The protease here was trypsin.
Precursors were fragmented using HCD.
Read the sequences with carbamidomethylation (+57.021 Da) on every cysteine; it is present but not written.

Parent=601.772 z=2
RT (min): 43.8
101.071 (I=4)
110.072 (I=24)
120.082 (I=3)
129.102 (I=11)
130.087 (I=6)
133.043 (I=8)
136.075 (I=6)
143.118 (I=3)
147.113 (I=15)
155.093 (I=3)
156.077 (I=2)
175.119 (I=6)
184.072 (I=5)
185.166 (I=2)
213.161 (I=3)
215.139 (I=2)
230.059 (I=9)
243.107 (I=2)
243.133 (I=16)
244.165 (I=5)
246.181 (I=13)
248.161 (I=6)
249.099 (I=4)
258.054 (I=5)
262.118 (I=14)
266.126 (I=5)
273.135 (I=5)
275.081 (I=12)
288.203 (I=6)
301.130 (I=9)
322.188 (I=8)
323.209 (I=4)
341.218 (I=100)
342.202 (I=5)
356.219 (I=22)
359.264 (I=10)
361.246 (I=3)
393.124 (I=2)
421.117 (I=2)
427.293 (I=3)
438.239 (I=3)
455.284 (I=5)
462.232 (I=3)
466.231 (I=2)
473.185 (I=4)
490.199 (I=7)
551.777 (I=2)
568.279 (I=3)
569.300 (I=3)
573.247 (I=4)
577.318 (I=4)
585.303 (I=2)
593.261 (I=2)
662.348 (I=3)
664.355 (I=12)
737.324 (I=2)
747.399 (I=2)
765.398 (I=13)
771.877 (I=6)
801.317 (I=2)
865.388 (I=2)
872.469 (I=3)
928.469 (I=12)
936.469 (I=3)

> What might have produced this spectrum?
CNYTSSELTK
Conf.: 99%
Not ruled out: none found

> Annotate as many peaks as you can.
129.102 y1-H2O | 130.087 y1-NH3 | 133.043 a1 | 136.075 imm(Y) | 147.113 y1 | 248.161 y2 | 258.054 b2-NH3 | 275.081 b2 | 361.246 y3 | 421.117 b3-NH3 | 577.318 y5 | 593.261 parent-NH3++ | 664.355 y6 | 747.399 y7-H2O | 765.398 y7 | 928.469 y8

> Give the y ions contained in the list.
y1, y2, y3, y5, y6, y7 and y8.